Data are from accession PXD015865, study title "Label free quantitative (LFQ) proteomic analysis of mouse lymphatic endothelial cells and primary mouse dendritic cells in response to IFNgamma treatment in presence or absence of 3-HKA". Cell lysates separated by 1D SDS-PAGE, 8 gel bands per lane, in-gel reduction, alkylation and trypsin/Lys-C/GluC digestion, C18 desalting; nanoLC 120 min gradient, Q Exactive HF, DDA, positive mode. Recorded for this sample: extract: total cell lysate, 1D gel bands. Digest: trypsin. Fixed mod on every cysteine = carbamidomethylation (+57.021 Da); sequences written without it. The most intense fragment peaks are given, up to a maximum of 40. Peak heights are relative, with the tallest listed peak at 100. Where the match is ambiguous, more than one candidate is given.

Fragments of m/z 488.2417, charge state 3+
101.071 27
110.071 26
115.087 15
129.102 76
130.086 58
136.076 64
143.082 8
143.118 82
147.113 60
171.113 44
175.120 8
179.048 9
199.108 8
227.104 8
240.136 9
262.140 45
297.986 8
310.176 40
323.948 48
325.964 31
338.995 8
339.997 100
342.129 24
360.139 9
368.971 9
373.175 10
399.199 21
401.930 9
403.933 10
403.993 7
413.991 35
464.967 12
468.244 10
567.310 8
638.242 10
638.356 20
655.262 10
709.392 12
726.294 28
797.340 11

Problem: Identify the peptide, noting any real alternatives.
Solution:
- VAAQCSHAAVSAYK (99%)

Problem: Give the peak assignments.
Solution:
147.113	y1 +K
310.176	y2 +Y
468.244	y4 +SA
567.310	y5 +V
638.356	y6 +A
709.392	y7 +A
171.113	b2 +VA
129.102	y1-H2O
130.086	y1-NH3
143.118	a2
115.087	int(AA-CO)
143.082	int(AA)
101.071	Q immonium
110.071	H immonium
136.076	Y immonium

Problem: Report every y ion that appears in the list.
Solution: y1, y2, y4, y5, y6 and y7.